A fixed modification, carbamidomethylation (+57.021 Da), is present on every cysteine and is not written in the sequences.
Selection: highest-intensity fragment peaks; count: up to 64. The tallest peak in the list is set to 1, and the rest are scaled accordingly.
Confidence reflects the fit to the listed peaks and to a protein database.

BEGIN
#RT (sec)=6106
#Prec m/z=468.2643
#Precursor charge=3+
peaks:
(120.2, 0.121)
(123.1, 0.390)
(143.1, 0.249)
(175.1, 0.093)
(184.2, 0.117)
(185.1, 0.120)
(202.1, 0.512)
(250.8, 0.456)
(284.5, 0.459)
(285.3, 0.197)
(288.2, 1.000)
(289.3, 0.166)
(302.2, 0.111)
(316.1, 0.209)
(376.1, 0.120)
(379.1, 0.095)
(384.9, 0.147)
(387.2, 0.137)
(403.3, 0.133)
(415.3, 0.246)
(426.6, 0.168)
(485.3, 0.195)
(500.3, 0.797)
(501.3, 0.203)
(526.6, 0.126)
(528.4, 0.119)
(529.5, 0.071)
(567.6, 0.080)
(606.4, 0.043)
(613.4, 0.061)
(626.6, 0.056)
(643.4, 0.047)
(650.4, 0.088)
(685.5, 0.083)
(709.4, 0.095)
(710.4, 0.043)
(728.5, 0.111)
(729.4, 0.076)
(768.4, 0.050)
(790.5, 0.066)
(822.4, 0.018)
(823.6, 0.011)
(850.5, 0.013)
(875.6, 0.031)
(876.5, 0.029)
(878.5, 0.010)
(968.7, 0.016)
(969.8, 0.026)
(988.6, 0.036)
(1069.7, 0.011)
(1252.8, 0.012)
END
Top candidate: LAMVLFDIPDIR
Reliability: 99%
Precursor mass error: +1.5 ppm
Observed mass: 1401.771 Da
Ion assignments:
y1	175.1
y2	288.2
y3	403.3
y3 2+	202.1
y4	500.3
y4 2+	250.8
y5	613.4
y6	728.5
y7	875.6
y8	988.6
b2	185.1
b3	316.1
b4	415.3
b5	528.4
b7	790.5
imm. F	120.2
y4 isotope	501.3

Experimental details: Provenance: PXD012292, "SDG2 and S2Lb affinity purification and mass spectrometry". The sample originates from Arabidopsis thaliana. Anti-GFP or anti-MYC trap immunoprecipitation from 10-day-old seedlings in modified RIPA buffer; single SDS-PAGE gel slice, in-gel trypsin/LysC digestion; nanoLC C18 100-min gradient on Orbitrap Fusion, HCD MS/MS in ion trap. Conditions of this sample: material: seedlings; time: 10 days old. The digesting enzyme was trypsin. The peptides were measured on Orbitrap Fusion. Fragments were measured at unit resolution, so match them within 0.5 m/z.